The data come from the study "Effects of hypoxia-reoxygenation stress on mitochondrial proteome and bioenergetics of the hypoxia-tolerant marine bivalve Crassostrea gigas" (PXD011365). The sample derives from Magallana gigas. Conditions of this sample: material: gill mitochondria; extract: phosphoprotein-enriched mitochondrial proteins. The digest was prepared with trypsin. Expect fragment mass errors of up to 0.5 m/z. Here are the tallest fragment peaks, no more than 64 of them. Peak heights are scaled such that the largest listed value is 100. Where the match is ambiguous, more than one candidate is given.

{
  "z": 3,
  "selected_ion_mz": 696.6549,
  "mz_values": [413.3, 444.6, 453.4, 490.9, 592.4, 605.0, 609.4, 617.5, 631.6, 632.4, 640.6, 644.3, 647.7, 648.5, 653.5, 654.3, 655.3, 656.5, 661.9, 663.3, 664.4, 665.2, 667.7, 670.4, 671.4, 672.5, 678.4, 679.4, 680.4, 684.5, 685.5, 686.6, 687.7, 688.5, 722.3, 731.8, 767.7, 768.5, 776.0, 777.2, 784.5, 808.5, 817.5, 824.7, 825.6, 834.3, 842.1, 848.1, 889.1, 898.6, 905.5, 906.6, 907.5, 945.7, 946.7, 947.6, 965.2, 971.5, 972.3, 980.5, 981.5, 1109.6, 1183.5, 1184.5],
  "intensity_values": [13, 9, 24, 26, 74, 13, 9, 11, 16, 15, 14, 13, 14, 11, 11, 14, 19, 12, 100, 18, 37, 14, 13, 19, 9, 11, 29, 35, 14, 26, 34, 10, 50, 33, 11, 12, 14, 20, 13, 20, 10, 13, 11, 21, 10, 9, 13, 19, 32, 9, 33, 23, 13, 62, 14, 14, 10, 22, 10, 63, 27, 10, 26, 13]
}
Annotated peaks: 808.5 = y6+, 1183.5 = y9+, 592.4 = y9++, 663.3 = b5+, 905.5 = b7+, 453.4 = b7++, 971.5 = y7+ or b15++, 906.6 = b7+ isotope, 1184.5 = y9+ isotope
Leading candidate: TREYLNQPDYC[Carbamidomethyl]QMIEK (confidence 99%)
Modified residues: carbamidomethylation on C11; Intensity explained: 18%; Bond coverage: 3 of 15; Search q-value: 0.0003; Order not shown by the fragments: T1-L5, N6-Q7, P8-Y10, C11-K16